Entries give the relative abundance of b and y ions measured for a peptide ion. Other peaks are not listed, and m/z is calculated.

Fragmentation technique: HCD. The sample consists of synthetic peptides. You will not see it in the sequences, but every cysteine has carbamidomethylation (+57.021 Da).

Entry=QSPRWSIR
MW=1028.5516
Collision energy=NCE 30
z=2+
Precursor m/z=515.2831
175.1190:1.000 [y1]
216.0979:0.130 [b2]
288.2030:0.078 [y2]
375.2350:0.235 [y3]
407.7378:0.272 [y6++]
451.2538:0.078 [y7++]
469.2518:0.034 [b4]
561.3143:0.298 [y4]
655.3311:0.037 [b5]
742.3631:0.138 [b6]
814.4683:0.030 [y6]
855.4471:0.443 [b7]
//

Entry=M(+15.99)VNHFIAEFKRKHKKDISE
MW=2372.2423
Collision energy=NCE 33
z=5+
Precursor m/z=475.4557
148.0604:1.000 [y1]
235.0925:0.294 [y2]
247.1111:0.028 [b2]
249.6101:0.013 [b4++]
360.2003:0.016 [y6++]
423.5860:0.051 [y10+++]
428.7298:0.025 [y7++]
472.6088:0.064 [y11+++]
515.6230:0.027 [y12+++]
539.3020:0.204 [y13+++]
553.2604:0.029 [b9++]
570.8278:0.033 [y9++]
576.9967:0.133 [y14+++]
626.0195:0.051 [y15+++]
634.8753:0.224 [y10++]
708.4095:0.060 [y11++]
719.3934:0.033 [y6]
772.9308:0.048 [y12++]
808.4493:0.114 [y13++]
864.9914:0.049 [y14++]
938.5256:0.017 [y15++]
//

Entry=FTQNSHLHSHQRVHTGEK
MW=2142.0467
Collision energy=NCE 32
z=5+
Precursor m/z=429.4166
147.1128:0.780 [y1]
249.1234:0.170 [b2]
276.1554:0.147 [y2]
276.1559:0.147 [y7+++]
333.1768:0.245 [y3]
364.5284:0.103 [y9+++]
393.5390:0.178 [y10+++]
434.2245:0.341 [y4]
439.2253:0.382 [y11+++]
476.9200:0.230 [y12+++]
477.7594:0.194 [y8++]
522.6063:0.583 [y13+++]
546.2889:0.431 [y9++]
551.6170:0.539 [y14+++]
571.2834:0.260 [y5]
589.6313:0.831 [y15+++]
589.8049:0.758 [y10++]
595.2785:0.132 [b10++]
658.3344:1.000 [y11++]
670.3519:0.095 [y6]
714.8763:0.521 [y12++]
954.5115:0.142 [y8]
//

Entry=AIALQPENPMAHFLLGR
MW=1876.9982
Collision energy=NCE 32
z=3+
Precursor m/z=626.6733
175.1190:0.065 [y1]
185.1284:0.784 [b2]
232.1404:0.098 [y2]
256.1656:0.708 [b3]
345.2245:0.066 [y3]
369.2496:0.119 [b4]
371.7216:0.019 [y6++]
458.3085:0.099 [y4]
472.7604:0.025 [y8++]
497.3082:0.038 [b5]
521.2867:0.242 [y9++]
578.3082:0.289 [y10++]
605.3770:0.140 [y5]
642.8295:0.084 [y11++]
691.3559:1.000 [y12++]
742.4359:0.258 [y6]
813.4730:0.197 [y7]
847.4458:0.022 [y15++]
944.5135:0.067 [y8]
1041.5663:0.498 [y9]
1155.6091:0.158 [y10]
1284.6517:0.043 [y11]
1381.7045:0.145 [y12]
//

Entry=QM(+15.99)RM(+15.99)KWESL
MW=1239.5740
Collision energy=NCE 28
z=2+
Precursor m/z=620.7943
132.1019:0.144 [y1]
219.1339:0.610 [y2]
348.1765:0.167 [y3]
447.2097:0.296 [b6++]
511.7310:1.000 [b7++]
534.2559:0.201 [y4]
555.2469:0.581 [b8++]
707.3327:0.255 [b5]
893.4120:0.198 [b6]
//

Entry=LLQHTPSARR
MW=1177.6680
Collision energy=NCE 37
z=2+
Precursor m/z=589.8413
175.1190:1.000 [y1]
227.1754:0.196 [b2]
344.1985:0.094 [y6++]
355.2340:0.150 [b3]
412.7279:0.252 [y7++]
476.7572:0.299 [y8++]
492.2929:0.197 [b4]
533.2993:0.227 [y9++]
586.3420:0.633 [y5]
593.3406:0.221 [b5]
687.3896:0.262 [y6]
824.4485:0.235 [y7]
1004.5636:0.142 [b9]
//

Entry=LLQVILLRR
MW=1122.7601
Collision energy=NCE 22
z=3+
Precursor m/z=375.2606
175.1190:0.020 [y1]
227.1754:0.082 [b2]
279.1977:0.007 [y4++]
335.7398:0.023 [y5++]
355.2340:0.010 [b3]
385.2740:0.118 [y6++]
444.3041:0.003 [y3]
449.3033:1.000 [y7++]
454.3024:0.003 [b4]
505.8453:0.398 [y8++]
557.3882:0.008 [y4]
670.4722:0.008 [y5]
769.5406:0.003 [y6]
//

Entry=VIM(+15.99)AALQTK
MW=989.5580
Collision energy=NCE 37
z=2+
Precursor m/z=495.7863
147.1128:0.289 [y1]
213.1598:0.595 [b2]
248.1605:0.416 [y2]
360.1952:0.246 [b3]
376.2191:0.391 [y3]
389.7100:0.127 [y7++]
446.2520:0.062 [y8++]
489.3031:0.444 [y4]
502.2694:0.069 [b5]
560.3402:0.462 [y5]
631.3774:1.000 [y6]
778.4128:0.855 [y7]
891.4968:0.058 [y8]
//